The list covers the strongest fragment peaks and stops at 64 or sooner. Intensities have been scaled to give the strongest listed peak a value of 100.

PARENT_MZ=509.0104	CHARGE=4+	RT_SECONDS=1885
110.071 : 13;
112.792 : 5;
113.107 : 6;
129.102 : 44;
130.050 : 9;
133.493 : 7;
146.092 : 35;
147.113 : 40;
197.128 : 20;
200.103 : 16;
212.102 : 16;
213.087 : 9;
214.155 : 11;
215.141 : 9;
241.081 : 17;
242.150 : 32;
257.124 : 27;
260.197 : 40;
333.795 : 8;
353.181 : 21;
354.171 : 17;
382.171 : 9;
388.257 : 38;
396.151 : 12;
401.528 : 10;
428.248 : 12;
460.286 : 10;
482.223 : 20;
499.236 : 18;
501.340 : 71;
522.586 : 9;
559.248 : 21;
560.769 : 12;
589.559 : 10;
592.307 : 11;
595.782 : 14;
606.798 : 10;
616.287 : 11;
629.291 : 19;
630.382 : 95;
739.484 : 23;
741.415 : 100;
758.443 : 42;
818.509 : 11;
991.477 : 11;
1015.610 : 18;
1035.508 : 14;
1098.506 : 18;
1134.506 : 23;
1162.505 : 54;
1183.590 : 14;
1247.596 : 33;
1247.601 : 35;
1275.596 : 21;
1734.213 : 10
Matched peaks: 147.11 is y1 +K; 260.20 is y2 +L; 388.26 is y3 +Q; 501.34 is y4 +I; 630.38 is y5 +E; 758.44 is y6 +Q; 257.12 is b2 +[Carbamidomethyl]-AQ; 629.29 is b5 +KDE; 1162.51 is b9; 1275.60 is b10 +I; 129.10 is y1-H2O; 741.42 is y6-NH3; 1098.51 is b9-CH4SO; 1134.51 is a9; 1247.60 is a10; 214.16 is IQ-CO internal; 242.15 is IQ internal
Peptide call: [Carbamidomethyl]-AQKDEEKM[Oxidation]EIQEIQLK
Probability correct: 50%
Could also be: AQK[Carbamidomethyl]DEEKM[Oxidation]EIQEIQLK (prob. 10%); AQKDE[Carbamidomethyl]EKM[Oxidation]EIQEIQLK (prob. 5%); anything else (prob. 35%)
Precursor neutral mass: 2032.012 Da

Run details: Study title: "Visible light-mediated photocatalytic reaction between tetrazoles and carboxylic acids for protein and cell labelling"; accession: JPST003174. Sample conditions: material: aldolase protein. The proteins underwent trypsin digestion. Tandem mass spectra were obtained by HCD.